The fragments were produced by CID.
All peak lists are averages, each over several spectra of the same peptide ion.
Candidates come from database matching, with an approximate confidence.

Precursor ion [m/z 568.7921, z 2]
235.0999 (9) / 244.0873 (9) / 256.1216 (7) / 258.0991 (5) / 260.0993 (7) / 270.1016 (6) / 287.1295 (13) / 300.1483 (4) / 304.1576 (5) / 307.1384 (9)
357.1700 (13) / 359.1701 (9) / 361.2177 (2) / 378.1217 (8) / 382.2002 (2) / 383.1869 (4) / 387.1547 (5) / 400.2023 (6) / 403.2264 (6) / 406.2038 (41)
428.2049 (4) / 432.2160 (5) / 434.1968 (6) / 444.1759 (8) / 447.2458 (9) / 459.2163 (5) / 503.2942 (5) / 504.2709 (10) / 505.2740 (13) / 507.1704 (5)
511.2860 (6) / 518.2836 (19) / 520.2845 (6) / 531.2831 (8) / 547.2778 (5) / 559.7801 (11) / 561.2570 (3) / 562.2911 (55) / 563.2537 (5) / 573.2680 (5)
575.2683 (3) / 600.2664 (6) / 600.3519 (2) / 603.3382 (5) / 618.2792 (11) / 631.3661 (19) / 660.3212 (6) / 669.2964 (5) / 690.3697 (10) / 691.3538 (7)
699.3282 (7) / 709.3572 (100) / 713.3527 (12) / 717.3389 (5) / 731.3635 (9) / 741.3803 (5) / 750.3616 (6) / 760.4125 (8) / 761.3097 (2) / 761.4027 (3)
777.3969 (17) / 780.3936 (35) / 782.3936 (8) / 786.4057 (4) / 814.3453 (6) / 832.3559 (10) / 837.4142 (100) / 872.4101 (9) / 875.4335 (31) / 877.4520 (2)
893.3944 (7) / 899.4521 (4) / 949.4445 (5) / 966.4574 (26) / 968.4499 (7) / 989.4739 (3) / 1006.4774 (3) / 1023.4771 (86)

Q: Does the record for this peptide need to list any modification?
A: Yes. Reportable: carbamidomethylation on C10.

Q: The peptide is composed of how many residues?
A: It contains 11 residues.

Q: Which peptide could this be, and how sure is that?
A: LGEGAFGVVC[+57.0215]K - secure

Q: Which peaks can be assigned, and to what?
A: GEG internal 244.0873, EGA internal 258.0991, VC[+57.0215] internal 260.0993, b3 300.1483, FGV internal 304.1576, y2 307.1384, b4 357.1700, VVC[+57.0215] internal 359.1701, FGVV internal 403.2264, y3 406.2038, b5 428.2049, y4 505.2740, a6 547.2778, parent-H2O 2+ 559.7801, y5 562.2911, b6 575.2683, y6 709.3572, b8-H2O 713.3527, b8 731.3635, y7 780.3936, y8 837.4142, y9 966.4574, y10 1023.4771